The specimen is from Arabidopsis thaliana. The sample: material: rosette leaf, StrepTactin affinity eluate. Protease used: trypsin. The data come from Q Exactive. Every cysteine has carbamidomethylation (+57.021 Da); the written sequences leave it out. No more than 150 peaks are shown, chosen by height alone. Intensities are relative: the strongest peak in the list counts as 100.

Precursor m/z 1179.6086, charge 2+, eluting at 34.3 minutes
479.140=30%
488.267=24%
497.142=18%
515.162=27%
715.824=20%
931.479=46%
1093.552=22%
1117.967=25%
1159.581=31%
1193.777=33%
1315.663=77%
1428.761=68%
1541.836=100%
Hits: {"DLGSSSNGVIIGVLDTGVWPESR": "60%"}
Peaks accounted for:
1541.84  y14+
1315.66  y12+
1428.76  y13+
931.48  y8+
1159.58  y10+